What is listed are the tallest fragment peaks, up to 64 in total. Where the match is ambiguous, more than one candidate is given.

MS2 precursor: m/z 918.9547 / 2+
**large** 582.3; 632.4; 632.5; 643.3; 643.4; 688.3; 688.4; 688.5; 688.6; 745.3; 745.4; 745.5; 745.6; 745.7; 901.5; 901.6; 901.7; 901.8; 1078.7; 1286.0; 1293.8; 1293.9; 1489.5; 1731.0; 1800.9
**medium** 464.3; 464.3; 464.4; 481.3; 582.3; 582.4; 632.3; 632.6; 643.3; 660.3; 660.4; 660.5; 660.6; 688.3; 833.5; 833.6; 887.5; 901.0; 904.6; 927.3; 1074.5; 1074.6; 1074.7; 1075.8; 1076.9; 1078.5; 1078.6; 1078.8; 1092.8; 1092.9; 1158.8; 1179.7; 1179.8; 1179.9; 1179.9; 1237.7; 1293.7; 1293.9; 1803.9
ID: LSLTENTYGIYTGYNK (0.90)
Mods: none; Mass error: +0.4 ppm; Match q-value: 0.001; Precursor neutral mass: 1835.895 Da; Termini: one end was not made by the enzyme
Fragment matches: 464.3 [y4-17], 481.3 [y4], 582.3 [y5], 745.5 [y6], 904.6 [b8-18], 1074.6 [b10-18], 1078.7 [y9], 1092.8 [b10], 1179.8 [y10], 1237.7 [b11-18], 1293.8 [y11]

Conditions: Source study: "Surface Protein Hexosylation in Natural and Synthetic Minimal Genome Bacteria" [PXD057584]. The study covers Mycoplasmoides genitalium G37 and Mycoplasma mycoides subsp. capri str. GM12. Recorded for this sample: strain: JCVI-Syn3A; material: membrane-enriched cell fraction; genotype: synthetic minimal genome; medium: SP4 medium with 3 mg/mL maltose; time: stationary phase; extract: trypsin/Lys-C digest, C18 cleanup. Proteins were proteolysed with trypsin. Tandem mass spectra were obtained on LTQ Orbitrap Velos Pro. Fragments were measured at unit resolution, so match them within 0.5 m/z.